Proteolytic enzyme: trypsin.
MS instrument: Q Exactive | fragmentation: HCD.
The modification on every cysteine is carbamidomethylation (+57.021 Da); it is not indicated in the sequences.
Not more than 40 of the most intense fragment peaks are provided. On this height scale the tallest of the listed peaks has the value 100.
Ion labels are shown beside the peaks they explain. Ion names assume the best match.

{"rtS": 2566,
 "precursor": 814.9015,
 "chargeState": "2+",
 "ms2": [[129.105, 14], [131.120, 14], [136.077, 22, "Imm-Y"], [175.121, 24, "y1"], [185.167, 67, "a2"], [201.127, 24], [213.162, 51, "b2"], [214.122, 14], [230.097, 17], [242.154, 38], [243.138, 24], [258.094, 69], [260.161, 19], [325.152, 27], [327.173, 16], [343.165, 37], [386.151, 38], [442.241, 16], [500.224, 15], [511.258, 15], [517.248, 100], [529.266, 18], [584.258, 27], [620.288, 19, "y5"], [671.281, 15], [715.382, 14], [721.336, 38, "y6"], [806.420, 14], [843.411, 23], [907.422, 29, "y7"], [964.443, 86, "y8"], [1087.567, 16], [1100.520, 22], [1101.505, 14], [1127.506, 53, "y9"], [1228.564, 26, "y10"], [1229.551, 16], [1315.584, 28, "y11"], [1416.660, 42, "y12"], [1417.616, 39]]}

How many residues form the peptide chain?
The peptide is 14 residues long.

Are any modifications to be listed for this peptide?
No, none to report.

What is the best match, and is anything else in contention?
- IVTSTYGWTANMER (confidence 0.99)